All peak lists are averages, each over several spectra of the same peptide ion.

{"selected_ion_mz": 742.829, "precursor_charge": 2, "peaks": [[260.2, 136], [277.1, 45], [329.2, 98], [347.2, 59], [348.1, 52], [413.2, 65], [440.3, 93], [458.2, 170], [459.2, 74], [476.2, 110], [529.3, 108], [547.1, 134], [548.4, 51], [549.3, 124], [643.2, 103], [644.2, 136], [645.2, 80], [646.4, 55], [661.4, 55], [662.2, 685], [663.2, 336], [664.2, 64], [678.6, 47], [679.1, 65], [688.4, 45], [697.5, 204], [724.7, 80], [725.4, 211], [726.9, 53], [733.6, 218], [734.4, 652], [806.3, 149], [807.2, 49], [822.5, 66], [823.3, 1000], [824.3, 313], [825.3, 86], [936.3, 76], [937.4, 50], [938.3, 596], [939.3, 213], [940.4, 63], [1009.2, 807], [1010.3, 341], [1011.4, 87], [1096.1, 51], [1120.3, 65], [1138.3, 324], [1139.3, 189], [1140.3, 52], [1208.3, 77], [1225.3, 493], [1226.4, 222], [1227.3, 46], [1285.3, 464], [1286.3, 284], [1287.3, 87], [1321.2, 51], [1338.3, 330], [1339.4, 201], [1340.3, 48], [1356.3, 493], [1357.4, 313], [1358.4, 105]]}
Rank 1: KAFEADC(cam)NC(cam)ELK
Estimated confidence: very strong
Modifications: carbamidomethylation on C7 and carbamidomethylation on C9
Elemental formula: C61H97N17O22S2
Calculated mass: 1483.6436 Da
Explained intensity: 76%
Backbone bonds with an ion: 10 of 11
Protein match: Thiamine-binding periplasmic protein (thiB, P31550)
Species: Escherichia coli
Peak identities:
260.2 y2
329.2 b3-18
347.2 b3
458.2 b4-18
476.2 b4
529.3 b5-18
547.1 b5
549.3 y4
643.2 y10^2+
644.2 b6-18
662.2 b6
678.6 y11^2+
733.6 precursor-18^2+
806.3 y6-17
807.2 y6-17 iso1
823.3 y6
824.3 y6 iso1
936.3 b8
937.4 b8 iso1
938.3 y7
939.3 y7 iso1
1009.2 y8
1010.3 y8 iso1
1096.1 b9
1120.3 y9-18
1138.3 y9
1139.3 y9 iso1
1208.3 b10-17
1225.3 b10
1226.4 b10 iso1
1285.3 y10
1286.3 y10 iso1
1338.3 b11
1339.4 b11 iso1
1356.3 y11
1357.4 y11 iso1

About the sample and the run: The sample was taken from Escherichia coli. Fragmentation used: CID. MS2 resolution: low (0.5 m/z tolerance).